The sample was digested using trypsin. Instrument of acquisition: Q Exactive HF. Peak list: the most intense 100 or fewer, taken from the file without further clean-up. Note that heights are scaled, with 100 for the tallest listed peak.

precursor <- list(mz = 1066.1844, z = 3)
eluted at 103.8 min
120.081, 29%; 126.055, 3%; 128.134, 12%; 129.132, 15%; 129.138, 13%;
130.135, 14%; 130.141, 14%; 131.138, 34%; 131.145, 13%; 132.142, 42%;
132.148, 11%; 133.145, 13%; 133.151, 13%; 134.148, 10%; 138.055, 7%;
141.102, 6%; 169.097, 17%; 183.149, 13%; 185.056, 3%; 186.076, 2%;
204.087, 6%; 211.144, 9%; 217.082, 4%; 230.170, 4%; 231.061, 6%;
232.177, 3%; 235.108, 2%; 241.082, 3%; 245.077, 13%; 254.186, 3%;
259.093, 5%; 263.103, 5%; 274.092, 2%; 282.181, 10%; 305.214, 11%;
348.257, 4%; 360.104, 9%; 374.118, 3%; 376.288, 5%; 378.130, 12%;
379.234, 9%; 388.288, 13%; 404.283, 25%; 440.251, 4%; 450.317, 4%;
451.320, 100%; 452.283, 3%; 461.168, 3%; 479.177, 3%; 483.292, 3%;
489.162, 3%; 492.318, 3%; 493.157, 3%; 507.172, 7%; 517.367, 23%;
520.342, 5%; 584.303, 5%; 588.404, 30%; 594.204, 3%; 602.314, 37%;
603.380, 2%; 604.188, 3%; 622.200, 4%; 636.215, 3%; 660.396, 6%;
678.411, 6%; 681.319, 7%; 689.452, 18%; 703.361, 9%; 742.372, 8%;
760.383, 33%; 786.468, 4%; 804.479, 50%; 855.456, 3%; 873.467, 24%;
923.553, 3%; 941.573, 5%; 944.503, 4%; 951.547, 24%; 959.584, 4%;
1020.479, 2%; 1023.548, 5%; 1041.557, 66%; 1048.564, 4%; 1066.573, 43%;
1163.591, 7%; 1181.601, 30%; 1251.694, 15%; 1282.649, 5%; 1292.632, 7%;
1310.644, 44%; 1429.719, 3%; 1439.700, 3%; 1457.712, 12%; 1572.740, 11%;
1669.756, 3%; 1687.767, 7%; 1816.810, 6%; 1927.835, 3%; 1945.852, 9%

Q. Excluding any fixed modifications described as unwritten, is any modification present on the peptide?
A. Yes. Mods: a TMTpro tag on the N-terminus, trioxidation on C22 and a TMTpro tag on K23.

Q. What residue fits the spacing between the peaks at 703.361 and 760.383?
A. Observed 57.022, residue mass 57.021, matched to glycine (G).

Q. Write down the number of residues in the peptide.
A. Number of residues: 23.

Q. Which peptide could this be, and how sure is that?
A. (tmtpro)-VLATDFDDEFDDEEPLPAIGTC(triox)K(tmtpro), probability 90%

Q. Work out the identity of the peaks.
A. Imm-F 120.08 | tag reporter 128.13 | tag reporter 129.13 | tag reporter 129.14 | tag reporter 130.14 | tag reporter 130.14 | tag reporter 131.14 | tag reporter 131.15 | tag reporter 132.14 | tag reporter 132.15 | tag reporter 133.15 | tag reporter 133.15 | tag reporter 134.15 | internal PA-28 141.10 | internal PA 169.10 | internal PL-28 183.15 | internal PL 211.14 | internal TD 217.08 | internal DD 231.06 | internal DF-28 235.11 | internal EE-18 241.08 | internal DE 245.08 | internal EE 259.09 | internal DF 263.10 | internal LPA 282.18 | intact tag 305.21 | internal DDE 360.10 | internal DEE 374.12 | a1 376.29 | internal DFD 378.13 | internal PLPA 379.23 | b1 404.28 | internal PAIGT 440.25 | y1 451.32 | internal TDFD 479.18 | internal PLPAI 492.32 | internal DFDD 493.16 | internal FDDE 507.17 | b2 517.37 | y2-18 584.30 | b3 588.40 | y2 602.31 | b4 689.45 | y3 703.36 | y4-18 742.37 | y4 760.38 | b5-18 786.47 | b5 804.48 | y5-18 855.46 | y5 873.47 | a6 923.55 | y6 944.50 | b6 951.55 | y7-18 1023.55 | y7 1041.56 | b7-18 1048.56 | b8-18 1163.59 | b8 1181.60 | y9 1251.69 | a9 1282.65 | b9-18 1292.63 | b9 1310.64 | a10 1429.72 | b10-18 1439.70 | b10 1457.71 | b11 1572.74 | b12-18 1669.76 | b12 1687.77 | b13 1816.81 | b14-18 1927.84 | b14 1945.85

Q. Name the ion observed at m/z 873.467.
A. m/z 873.467 is assigned as y5, that is, the last 5 residues (IGTCK), charge 1+.